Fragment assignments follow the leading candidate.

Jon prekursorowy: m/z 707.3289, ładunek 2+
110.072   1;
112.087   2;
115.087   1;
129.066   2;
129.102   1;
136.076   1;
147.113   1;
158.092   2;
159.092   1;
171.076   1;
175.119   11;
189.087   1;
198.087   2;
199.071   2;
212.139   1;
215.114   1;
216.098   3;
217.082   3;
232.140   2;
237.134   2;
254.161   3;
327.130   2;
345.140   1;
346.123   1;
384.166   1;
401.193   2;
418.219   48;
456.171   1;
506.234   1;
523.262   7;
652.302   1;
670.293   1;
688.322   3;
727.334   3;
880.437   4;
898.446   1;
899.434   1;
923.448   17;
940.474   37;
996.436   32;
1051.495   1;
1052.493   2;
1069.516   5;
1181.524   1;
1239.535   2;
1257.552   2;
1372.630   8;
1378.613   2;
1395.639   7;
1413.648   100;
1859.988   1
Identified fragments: {"Imm-R-NH3": 112.087, "b2": 129.066, "y1-NH3": 158.092, "Imm-W": 159.092, "y1": 175.119, "int SE-CO": 189.087, "b3-H2O": 198.087, "int SE-H2O": 199.071, "y2-NH3": 215.114, "b3": 216.098, "int SE": 217.082, "y2": 232.140, "int PR": 254.161, "b4-H2O": 327.130, "b4": 345.140, "int SEE": 346.123, "y3-NH3": 401.193, "y3": 418.219, "b5-H2O": 456.171, "int PRPGD": 523.262, "y6-NH3": 670.293, "b7": 727.334, "y8-NH3": 923.448, "y8": 940.474, "b10": 996.436, "y9-NH3": 1052.493, "y9": 1069.516, "y10-NH3": 1181.524, "b12": 1239.535, "precursor": 1413.648}
ID: GASEEPRPGDWGR
Estimated confidence: firm, 99%
Mods: none; Calculated mass: 1412.6433 Da; Mass error: -0.0 ppm; Cleavages seen: 8 of 12; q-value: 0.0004; Taxon: Spodoptera frugiperda; Neutral mass: 1412.643 Da; Order taken from the database: G1-A2, P6-R7, P8-D10

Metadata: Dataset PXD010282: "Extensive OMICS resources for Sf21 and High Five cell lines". Species listed for the study: Spodoptera frugiperda and Trichoplusia ni. The sample: strain: Sf21; material: cells; extract: tryptic peptides, high pH reversed-phase prefractionated; method: MaxQuant Andromeda peak list, HCD FTMS. Proteins were subjected to digestion with trypsin. The peak lists were processed by MaxQuant, which moves fragments of known charge to their 1+ m/z.